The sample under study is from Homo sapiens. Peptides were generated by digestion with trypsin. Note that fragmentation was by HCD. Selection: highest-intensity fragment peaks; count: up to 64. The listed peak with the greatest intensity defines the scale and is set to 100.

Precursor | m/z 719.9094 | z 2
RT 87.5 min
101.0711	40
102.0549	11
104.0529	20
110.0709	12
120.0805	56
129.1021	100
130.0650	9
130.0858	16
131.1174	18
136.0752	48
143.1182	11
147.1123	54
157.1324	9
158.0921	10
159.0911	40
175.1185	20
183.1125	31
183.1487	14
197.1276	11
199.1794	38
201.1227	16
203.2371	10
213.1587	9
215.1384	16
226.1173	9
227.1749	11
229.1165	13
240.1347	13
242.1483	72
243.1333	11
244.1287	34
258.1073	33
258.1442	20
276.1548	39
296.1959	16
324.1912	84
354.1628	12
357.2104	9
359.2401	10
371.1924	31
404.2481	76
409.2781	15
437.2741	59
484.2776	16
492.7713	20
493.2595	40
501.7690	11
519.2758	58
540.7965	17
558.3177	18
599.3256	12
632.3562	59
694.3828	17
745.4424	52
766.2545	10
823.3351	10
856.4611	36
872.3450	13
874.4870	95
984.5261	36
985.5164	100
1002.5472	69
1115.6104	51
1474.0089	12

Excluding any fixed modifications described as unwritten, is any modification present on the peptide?
Modified: yes (cyclisation to pyroglutamate on the N-terminus).

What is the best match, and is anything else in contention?
[Gln->pyro-Glu]-QVILQELLDKEK
Estimated confidence: 0.99

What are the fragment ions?
m/z 101.07: Imm-Q
m/z 102.05: Imm-E
m/z 129.10: y1-H2O
m/z 130.09: y1-NH3
m/z 147.11: y1
m/z 183.11: a2
m/z 199.18: IL-CO internal
m/z 201.12: LD-CO internal
m/z 213.16: VI internal
m/z 215.14: EL-CO internal
m/z 227.17: IL internal
m/z 229.12: LD internal
m/z 242.15: LQ internal
m/z 243.13: EL internal
m/z 244.13: DK internal
m/z 258.11: QE internal
m/z 258.14: y2-H2O
m/z 276.15: y2
m/z 296.20: a3
m/z 324.19: b3
m/z 357.21: LDK internal
m/z 371.19: LQE internal
m/z 404.25: y3
m/z 409.28: a4
m/z 437.27: b4
m/z 484.28: ILQE internal
m/z 492.77: y8-H2O^2+
m/z 493.26: y8-NH3^2+
m/z 501.77: y8^2+
m/z 519.28: y4
m/z 558.32: y9^2+
m/z 632.36: y5
m/z 694.38: b6
m/z 745.44: y6
m/z 874.49: y7
m/z 984.53: y8-H2O
m/z 985.52: y8-NH3
m/z 1002.55: y8

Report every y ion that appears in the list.
y1, y2, y3, y4, y5, y6, y7, y8 and y9.

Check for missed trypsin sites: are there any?
Uncut after K10; total 1.

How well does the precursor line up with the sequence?
Calculated m/z: 719.9112; error: -2.5 ppm.

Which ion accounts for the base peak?
The ion at m/z 985.5164 is y8-NH3, corresponding to the last 8 residues (QELLDKEK), charge 1+ after loss of ammonia.